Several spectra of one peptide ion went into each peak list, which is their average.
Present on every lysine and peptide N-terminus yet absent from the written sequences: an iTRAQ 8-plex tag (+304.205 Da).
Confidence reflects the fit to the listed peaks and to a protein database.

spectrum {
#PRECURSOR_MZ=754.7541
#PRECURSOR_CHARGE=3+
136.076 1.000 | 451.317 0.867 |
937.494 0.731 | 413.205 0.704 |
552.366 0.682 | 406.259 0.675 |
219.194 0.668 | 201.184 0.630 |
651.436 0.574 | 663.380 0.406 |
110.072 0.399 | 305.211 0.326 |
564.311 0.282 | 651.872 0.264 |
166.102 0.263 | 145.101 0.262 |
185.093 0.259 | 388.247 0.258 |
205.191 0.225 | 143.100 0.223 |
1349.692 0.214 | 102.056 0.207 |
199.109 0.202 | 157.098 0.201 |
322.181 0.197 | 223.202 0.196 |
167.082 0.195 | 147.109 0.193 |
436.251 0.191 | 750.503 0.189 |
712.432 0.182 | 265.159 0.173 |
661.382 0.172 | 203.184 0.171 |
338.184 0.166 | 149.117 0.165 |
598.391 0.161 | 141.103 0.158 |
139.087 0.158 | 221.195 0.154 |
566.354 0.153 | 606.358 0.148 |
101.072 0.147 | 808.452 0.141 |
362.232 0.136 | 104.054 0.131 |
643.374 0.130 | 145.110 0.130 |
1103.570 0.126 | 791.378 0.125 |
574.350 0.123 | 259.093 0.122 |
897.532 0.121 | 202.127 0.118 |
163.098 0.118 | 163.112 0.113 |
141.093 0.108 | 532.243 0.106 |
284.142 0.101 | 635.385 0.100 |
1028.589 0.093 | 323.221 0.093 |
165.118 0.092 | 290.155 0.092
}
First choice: TPASFEPSIDYVVTK
Estimated confidence: near certain, 99%
PTMs: only the fixed ones; Calculated mass: 2261.2405 Da; Matched intensity: 46%; Organism: Escherichia coli; Order not fixed by the main ion series: P2-A3, P7-I9
What each peak is: imm(Y) 136.076, y1 451.317, b6 937.494, PSID internal 413.205, y2 552.366, b1 406.259, y3 651.436, y9(2+) 663.380, whole tag 305.211, b10 1349.692, imm(E) 102.056, y4 750.503, b4 661.382, b5 808.452, b4-H2O 643.374, b8-H2O 1103.570, b3 574.350, PASFE internal 532.243, y6 1028.589

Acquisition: Derived from Escherichia coli. The technique used to fragment the peptides was HCD.